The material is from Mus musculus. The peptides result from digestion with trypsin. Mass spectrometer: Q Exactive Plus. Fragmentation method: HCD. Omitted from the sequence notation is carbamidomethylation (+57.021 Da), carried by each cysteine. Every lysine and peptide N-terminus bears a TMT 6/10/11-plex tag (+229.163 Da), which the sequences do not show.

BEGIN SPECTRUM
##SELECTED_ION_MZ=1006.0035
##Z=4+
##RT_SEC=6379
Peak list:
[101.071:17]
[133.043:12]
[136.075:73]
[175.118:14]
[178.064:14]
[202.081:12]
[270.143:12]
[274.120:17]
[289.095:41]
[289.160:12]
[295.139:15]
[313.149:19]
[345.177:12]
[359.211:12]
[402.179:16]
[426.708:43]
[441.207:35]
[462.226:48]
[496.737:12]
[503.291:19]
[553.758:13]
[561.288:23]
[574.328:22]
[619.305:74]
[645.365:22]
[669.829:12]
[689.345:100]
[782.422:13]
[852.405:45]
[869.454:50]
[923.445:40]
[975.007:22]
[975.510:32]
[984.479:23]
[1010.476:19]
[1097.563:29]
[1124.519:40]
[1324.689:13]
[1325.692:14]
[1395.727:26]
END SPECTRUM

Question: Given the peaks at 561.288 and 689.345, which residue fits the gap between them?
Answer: gap=128.057; residue=glutamine (Q); residue mass=128.059

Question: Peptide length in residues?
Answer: 34 amino acid residues.

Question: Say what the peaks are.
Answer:
mz,ion
689.345,b4
136.075,imm. Y
869.454,y8
852.405,b5
289.095,int CQ
1124.519,b8
923.445,b6
441.207,int PSQQ
975.510,y18++ M+1
1097.563,y10
1395.727,y13
561.288,b3
984.479,y9
645.365,y6
975.007,y18++
574.328,y5
1010.476,b7
503.291,y4
313.149,int PSQ
101.071,imm. Q
274.120,int LC
402.179,int LCQ
295.139,int PSQ-H2O
175.118,y1
1325.692,y12 M+1
1324.689,y12
782.422,y7
289.160,y2
359.211,b1
202.081,int SN
133.043,imm. C(cam)

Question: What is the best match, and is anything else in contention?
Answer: EMAQYASNITSVLCQFPSQQIANILDSHAATLNR
ID confidence: very strong

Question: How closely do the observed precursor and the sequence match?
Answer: -4.7 ppm, based on a calculated m/z of 1006.0082.

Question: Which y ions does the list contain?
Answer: y1, y2, y4, y5, y6, y7, y8, y9, y10, y12, y13 and y18.

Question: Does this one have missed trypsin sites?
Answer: No missed sites.